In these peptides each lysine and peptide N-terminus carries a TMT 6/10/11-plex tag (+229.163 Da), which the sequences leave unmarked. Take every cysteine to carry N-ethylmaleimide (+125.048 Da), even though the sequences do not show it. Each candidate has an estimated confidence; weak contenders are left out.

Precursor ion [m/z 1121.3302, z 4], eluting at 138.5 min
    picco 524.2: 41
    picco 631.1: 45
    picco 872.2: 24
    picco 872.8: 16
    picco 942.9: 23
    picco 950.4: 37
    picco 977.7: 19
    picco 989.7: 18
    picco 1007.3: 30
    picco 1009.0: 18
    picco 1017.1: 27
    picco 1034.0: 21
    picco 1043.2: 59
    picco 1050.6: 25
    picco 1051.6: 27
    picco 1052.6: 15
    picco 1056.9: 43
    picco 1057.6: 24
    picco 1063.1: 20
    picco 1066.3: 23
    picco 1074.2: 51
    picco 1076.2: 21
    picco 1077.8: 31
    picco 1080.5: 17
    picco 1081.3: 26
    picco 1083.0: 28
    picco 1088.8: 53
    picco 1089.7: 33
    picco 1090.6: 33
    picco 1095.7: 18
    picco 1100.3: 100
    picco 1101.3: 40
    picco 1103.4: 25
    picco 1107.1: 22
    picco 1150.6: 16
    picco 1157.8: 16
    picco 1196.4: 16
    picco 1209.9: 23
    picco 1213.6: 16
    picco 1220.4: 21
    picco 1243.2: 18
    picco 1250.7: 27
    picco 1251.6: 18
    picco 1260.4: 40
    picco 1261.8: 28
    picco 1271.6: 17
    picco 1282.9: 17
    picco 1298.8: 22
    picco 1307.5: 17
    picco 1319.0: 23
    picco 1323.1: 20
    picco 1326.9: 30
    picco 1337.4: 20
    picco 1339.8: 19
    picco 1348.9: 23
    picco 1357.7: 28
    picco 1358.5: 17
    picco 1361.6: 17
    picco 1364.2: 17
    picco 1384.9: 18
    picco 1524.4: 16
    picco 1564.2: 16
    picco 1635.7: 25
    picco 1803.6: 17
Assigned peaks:
  524.2 y4
  1050.6 y9
  1213.6 y10 +Y
  1261.8 y35+++
  631.1 b9++
  1357.7 b10 +P
  872.2 b13++ +AQW
  950.4 b15++ +GV
  1007.3 b16++ +N
  1056.9 b17++ +V
  1250.7 b20++ +QPY
  1323.1 b22++ +SG
  1564.2 b27++
  1339.8 b10-H2O
Suggested sequence: RALEAFDLDPAQWGVNVQPYSGSPANLAAYTALLQPHDR via the M+1 peak - less likely, 30% or RALEAFDLDPAQ[Deamidated]WGVNVQPYSGSPANLAAYTALLQPHDR - less likely, 20% or RALEAFDLDPAQWGVN[Deamidated]VQPYSGSPANLAAYTALLQPHDR - less likely, 15%
Observed mass: 4481.292 Da (M+1 peak)

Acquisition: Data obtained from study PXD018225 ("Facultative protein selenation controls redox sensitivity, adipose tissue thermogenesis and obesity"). The sample analysed here came from Mus musculus. The digest was prepared with trypsin. MS/MS on LTQ Orbitrap Velos, fragmentation by CID. Expect fragment mass errors of up to 0.5 m/z.